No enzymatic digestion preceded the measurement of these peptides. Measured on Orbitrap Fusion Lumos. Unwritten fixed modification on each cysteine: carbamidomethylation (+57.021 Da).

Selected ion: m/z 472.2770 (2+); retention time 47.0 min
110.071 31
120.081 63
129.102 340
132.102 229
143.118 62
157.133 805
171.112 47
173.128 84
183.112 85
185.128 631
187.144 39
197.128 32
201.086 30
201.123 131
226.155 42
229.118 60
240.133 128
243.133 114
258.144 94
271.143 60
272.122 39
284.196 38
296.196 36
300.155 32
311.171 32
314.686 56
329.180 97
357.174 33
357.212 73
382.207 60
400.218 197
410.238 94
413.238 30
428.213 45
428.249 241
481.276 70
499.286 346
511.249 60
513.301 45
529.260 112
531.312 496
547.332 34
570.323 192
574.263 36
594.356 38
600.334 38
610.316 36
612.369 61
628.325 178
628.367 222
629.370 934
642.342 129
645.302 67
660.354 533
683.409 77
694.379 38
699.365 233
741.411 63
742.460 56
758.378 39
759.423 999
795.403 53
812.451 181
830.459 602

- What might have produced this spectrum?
  LAVEKAAEL - 99%

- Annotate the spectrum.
  y1+ 132.102, AV-CO internal 143.118, a2+ 157.133, AV internal 171.112, b2+ 185.128, AE internal 201.086, VE-CO internal 201.123, VE internal 229.118, EK-H2O internal 240.133, y2-H2O+ 243.133, EK internal 258.144, AAE internal 272.122, b3+ 284.196, AVE internal 300.155, EKA-H2O internal 311.171, EKA internal 329.180, VEK internal 357.212, EKAA internal 400.218, b4+ 413.238, AVEK internal 428.249, y5-H2O+ 513.301, y5+ 531.312, b6-H2O+ 594.356, b6+ 612.369, y6-H2O+ 642.342, y6+ 660.354, b7+ 683.409, y7-H2O+ 741.411, y7+ 759.423, b8+ 812.451, y8+ 830.459

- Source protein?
  WD repeat and HMG-box DNA-binding protein 1 (WDHD1, O75717, Homo sapiens), residues 815 to 823.

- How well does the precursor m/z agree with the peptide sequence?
  The expected m/z is 472.2766, making the error +0.9 ppm.

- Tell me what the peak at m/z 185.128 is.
  m/z 185.128 is b2+: the first 2 residues (LA), charge 1+.

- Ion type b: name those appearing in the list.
  b2, b3, b4, b6, b7 and b8.